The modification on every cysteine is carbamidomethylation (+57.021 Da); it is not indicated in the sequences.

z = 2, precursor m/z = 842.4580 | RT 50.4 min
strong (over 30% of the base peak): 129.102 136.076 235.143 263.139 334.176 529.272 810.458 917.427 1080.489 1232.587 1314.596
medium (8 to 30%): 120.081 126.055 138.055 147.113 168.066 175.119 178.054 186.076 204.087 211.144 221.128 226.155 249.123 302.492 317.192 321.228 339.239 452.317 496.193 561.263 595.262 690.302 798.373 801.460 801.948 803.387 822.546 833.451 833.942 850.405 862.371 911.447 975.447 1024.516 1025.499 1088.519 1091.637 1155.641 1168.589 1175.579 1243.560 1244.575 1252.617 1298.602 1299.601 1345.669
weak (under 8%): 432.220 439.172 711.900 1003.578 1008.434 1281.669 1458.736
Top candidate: KPLIGTVLAM[Oxidation]DPDAAR (firm, 99%)
Mods: oxidation on M10 | Mass error: -0.6 ppm | Matched intensity: 37% | Bond coverage: 10 of 15 | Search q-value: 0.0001 | Protein: Cadherin-5 (CDH5, P33151) | Residues: 387-402 | Precursor neutral mass: 1682.901 Da | Stretches of unproven order: K1-P2, T6-V7, A9-D11
Peak annotations: y(1) at 175.119 | b(2) at 226.155 | y(3) at 317.192 | b(3)-H2O at 321.228 | b(3) at 339.239 | y(4) at 432.220 | b(4) at 452.317 | y(5) at 529.272 | y(8)-CH4SO at 798.373 | precursor-CH4SO^2 at 810.458 | b(8) at 822.546 | precursor-H2O^2 at 833.451 | precursor-NH3^2 at 833.942 | y(8) at 862.371 | y(9) at 975.447 | b(11)-CH4SO at 1091.637 | b(11) at 1155.641 | y(12)-CH4SO at 1168.589 | y(11) at 1175.579 | y(12) at 1232.587 | y(13) at 1345.669 | y(14) at 1458.736

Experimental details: Taxon: Homo sapiens. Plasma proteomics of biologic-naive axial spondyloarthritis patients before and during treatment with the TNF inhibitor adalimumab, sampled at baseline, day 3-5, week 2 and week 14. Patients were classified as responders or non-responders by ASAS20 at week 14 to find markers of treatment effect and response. Conditions of this sample: material: depleted plasma; treatment: adalimumab; clinical group: axial spondyloarthritis, non-responder. Proteolytic enzyme: trypsin. Spectra were acquired on Q Exactive HF.